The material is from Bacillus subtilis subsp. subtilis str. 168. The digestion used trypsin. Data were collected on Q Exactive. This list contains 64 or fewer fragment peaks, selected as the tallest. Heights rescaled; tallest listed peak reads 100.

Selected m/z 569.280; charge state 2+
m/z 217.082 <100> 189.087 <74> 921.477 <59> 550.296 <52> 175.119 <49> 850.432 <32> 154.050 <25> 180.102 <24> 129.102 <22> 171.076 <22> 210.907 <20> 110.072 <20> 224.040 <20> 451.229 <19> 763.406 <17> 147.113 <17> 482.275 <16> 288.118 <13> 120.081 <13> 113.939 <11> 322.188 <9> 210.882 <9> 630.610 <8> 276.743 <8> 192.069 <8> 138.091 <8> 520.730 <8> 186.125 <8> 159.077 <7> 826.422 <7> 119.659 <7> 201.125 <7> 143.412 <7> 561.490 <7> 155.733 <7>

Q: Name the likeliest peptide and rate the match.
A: SEASNVVFER - 99%

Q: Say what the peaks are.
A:
b2	217.082
a2	189.087
y8	921.477
y4	550.296
y1	175.119
y7	850.432
y3	451.229
y6	763.406
b3	288.118
imm F	120.081
int AS	159.077

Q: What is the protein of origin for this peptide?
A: Uncharacterized protein YpgR (ypgR, P54169), residues 144 to 153.